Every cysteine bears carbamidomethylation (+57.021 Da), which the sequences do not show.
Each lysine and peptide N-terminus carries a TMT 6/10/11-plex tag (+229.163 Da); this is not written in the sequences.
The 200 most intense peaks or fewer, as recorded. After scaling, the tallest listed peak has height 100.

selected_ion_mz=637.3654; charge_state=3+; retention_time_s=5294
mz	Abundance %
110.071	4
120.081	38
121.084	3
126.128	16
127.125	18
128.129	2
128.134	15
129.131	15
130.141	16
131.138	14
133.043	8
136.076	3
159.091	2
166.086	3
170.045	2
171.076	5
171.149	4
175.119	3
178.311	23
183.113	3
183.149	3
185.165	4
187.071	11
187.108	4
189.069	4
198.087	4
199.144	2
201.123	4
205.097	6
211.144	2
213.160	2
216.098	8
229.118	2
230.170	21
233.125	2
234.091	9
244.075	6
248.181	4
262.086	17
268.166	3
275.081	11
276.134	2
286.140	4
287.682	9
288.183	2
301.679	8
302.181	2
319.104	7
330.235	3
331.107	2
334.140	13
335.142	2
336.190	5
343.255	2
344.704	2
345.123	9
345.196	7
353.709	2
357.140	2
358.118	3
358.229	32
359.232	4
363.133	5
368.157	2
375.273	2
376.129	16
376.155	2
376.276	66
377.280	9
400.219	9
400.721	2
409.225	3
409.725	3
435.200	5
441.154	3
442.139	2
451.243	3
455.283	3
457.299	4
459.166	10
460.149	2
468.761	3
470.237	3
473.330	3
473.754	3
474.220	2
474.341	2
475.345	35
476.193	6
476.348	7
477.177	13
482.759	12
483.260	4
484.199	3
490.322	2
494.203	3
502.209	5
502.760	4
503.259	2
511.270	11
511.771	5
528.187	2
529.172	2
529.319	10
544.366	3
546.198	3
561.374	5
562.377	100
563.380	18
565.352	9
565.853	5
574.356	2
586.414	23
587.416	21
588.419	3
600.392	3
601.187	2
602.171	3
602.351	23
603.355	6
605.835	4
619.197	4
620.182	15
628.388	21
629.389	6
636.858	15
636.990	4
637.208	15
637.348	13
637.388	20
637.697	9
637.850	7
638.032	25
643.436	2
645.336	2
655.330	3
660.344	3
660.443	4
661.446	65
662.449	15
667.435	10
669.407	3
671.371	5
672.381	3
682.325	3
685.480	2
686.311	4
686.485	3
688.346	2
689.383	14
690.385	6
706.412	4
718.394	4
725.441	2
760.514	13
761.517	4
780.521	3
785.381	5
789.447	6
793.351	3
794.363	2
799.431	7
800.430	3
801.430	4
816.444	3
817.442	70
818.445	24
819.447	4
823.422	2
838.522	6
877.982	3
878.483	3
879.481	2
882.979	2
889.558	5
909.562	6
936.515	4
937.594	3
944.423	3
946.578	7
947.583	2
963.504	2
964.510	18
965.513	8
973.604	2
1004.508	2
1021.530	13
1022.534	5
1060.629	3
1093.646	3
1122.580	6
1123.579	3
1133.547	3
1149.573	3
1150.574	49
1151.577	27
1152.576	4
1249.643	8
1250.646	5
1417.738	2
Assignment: QPFSQFGEVVSVK, probability 99%
Modified residues: only the fixed ones; Chemical formula: C83[13C]8H142N18[15N]2O24; Backbone bonds with an ion: 12 of 12
Peak identities:
imm. F: 120.08
imm. F isotope: 121.08
reporter: 126.13
reporter: 127.13
reporter: 128.13
reporter: 128.13
reporter: 129.13
reporter: 130.14
reporter: 131.14
int. VV-CO: 171.15
int. GE: 187.07
int. VS: 187.11
int. SQ-H2O: 198.09
int. VV: 199.14
int. EV-CO: 201.12
int. FG: 205.10
int. SQ: 216.10
int. EV: 229.12
tag ion: 230.17
int. QF: 276.13
int. GEV: 286.14
a1: 330.24
int. FGE: 334.14
int. FGE isotope: 335.14
b1: 358.23
b1 isotope: 359.23
y1: 376.28
y1 isotope: 377.28
b2: 455.28
y2: 475.35
y2 isotope: 476.35
y3-H2O: 544.37
y3: 562.38
y3 isotope: 563.38
a3: 574.36
b3: 602.35
b3 isotope: 603.36
y4-H2O: 643.44
y4: 661.45
y4 isotope: 662.45
b4-H2O: 671.37
b4: 689.38
b4 isotope: 690.39
y5: 760.51
y5 isotope: 761.52
a5: 789.45
b5-H2O: 799.43
b5-H2O isotope: 800.43
b5: 817.44
b5 isotope: 818.45
b5 2nd isotope: 819.45
y6: 889.56
a6: 936.52
y7: 946.58
y7 isotope: 947.58
b6: 964.51
b6 isotope: 965.51
b7-NH3: 1004.51
b7: 1021.53
b7 isotope: 1022.53
y8: 1093.65
a8: 1122.58
a8 isotope: 1123.58
b8-NH3: 1133.55
b8: 1150.57
b8 isotope: 1151.58
b8 2nd isotope: 1152.58
b9: 1249.64
b9 isotope: 1250.65
b11-H2O: 1417.74

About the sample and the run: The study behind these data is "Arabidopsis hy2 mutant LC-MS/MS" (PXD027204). Sample origin: Arabidopsis thaliana. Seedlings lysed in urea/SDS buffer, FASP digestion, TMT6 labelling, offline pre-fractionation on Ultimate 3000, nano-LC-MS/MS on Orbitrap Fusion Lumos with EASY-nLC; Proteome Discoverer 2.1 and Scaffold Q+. Sample details: strain: Col-4; material: seedlings; genotype: wild type; medium: half-strength Murashige and Skoog, 1% sucrose, agar; fraction: 5. The proteins had been digested by trypsin. MS/MS on Orbitrap Fusion Lumos, fragmentation by HCD.